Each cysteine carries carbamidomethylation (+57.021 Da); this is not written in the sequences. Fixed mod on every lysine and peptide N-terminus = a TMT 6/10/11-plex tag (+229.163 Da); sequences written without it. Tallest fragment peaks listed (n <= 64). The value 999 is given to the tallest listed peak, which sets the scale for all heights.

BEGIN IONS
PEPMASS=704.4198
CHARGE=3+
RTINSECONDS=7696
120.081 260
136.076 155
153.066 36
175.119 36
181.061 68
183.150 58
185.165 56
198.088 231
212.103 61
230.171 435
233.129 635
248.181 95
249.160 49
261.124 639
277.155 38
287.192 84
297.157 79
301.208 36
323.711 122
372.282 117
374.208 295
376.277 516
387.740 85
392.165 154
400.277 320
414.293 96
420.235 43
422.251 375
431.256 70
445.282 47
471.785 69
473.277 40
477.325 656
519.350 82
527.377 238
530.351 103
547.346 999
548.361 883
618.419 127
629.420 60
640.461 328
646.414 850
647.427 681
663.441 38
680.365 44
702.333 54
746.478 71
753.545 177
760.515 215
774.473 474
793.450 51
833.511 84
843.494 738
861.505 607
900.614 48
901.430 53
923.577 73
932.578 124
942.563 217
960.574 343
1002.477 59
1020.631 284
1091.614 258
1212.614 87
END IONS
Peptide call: GIFVQSVMPYLVATK
Probability: 99%
Lower-ranked matches: n/a
Mods: only the fixed ones; Molecular formula: C94[13C]8H165N19[15N]2O24S; Monoisotopic mass: 2110.2266 Da; Precursor mass error: +5.2 ppm; Explained intensity: 80%; Bond coverage: 14 of 14; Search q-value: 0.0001; Protein: Very-long-chain 3-oxoacyl-CoA reductase (Hsd17b12, O70503); Observed mass: 2110.238 Da; Order not shown by the fragments: none
Ions assigned:
mz,ion
547.346,b3
548.361,y3
646.414,b4
843.494,b6-H2O
647.427,y4
477.325,y2
261.124,int(PY)
233.129,int(PY-CO)
861.505,b6
376.277,y1
774.473,b5
230.171,whole tag
960.574,b7
400.277,b2
374.208,int(PYL)
1020.631,y7
120.081,immonium F
1091.614,b8
942.563,b7-H2O
760.515,y5
136.076,immonium Y
392.165,int(MPY)
618.419,a4
932.578,a7
372.282,a2
530.351,y3-H2O
287.192,b1
833.511,a6
519.350,a3
923.577,y6
746.478,a5
629.420,y4-H2O
249.160,int(YL-CO)
473.277,int(PYLV)
277.155,int(YL)

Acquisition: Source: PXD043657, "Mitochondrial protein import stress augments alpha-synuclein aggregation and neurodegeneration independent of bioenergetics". The sample was obtained from Mus musculus. The peptides come from proteins digested with trypsin. Measured on Orbitrap Fusion Lumos.